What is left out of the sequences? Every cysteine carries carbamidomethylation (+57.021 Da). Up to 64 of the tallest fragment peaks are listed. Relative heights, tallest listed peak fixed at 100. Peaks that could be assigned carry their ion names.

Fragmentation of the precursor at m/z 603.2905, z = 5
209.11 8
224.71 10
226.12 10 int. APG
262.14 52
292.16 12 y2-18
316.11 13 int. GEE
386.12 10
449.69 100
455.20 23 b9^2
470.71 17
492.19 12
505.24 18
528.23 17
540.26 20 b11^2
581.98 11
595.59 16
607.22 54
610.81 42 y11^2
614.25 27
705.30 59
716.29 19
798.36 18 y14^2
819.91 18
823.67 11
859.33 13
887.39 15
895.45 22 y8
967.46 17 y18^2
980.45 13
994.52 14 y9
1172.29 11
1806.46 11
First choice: HAKGEEGAEVAPGLAEDMPEVSPDGKTYK (prob. 0.90)
Elemental formula: C129H202N34O47S; Intensity explained: 27%; Bond coverage: 6 of 28; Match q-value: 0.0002; Protein match: Extracellular solute-binding protein, family protein 5, putative (MSMEG_0643, A0QQ65); Protein positions: 80-108; Protein's organism: Mycolicibacterium smegmatis; Measured neutral mass: 3011.416 Da

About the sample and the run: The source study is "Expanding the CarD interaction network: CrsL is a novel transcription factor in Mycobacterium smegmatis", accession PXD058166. Material from Mycolicibacterium smegmatis was analysed. Experimental condition: material: cells; genotype: wild type (untagged); time: stationary phase (24 h); medium: Middlebrook 7H9 with 0.2% glycerol and 0.05% Tween 80; extract: anti-FLAG immunoprecipitation eluate. The peptides come from proteins digested with trypsin. The measurements used Orbitrap Fusion Lumos as the mass spectrometer and HCD for fragmentation.